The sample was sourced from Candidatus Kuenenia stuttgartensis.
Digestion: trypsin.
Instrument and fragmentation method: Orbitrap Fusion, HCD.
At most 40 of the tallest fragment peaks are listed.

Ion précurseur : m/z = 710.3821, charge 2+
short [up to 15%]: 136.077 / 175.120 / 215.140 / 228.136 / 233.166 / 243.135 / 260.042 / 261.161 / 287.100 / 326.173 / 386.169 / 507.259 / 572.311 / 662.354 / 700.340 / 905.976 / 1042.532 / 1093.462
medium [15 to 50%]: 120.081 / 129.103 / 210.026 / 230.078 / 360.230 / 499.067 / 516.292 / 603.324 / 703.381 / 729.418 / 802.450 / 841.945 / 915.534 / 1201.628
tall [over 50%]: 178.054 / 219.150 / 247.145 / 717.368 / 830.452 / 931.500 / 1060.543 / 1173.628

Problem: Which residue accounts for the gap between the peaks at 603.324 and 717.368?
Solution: That is a gap of 114.044, so it matches asparagine (N) (residue mass 114.043).

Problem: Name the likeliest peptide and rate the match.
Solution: VFLETINSGGQVR
Estimated probability: 99%

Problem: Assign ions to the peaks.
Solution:
175.120 y1
516.292 y5
603.324 y6
717.368 y7
830.452 y8
931.500 y9
1060.543 y10
1173.628 y11
247.145 b2
360.230 b3
700.340 y7-NH3
1042.532 y10-H2O
572.311 b5-H2O
219.150 a2
215.140 int. TI
228.136 int. IN
233.166 int. FL-CO
243.135 int. LE
261.161 int. FL
120.081 F immonium

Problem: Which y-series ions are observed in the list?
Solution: y1, y5, y6, y7, y8, y9, y10 and y11.

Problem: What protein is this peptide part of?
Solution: Aspartate--tRNA(Asp/Asn) ligase (aspS, Q1PXT3, Kuenenia stuttgartiensis), residues 314 to 326.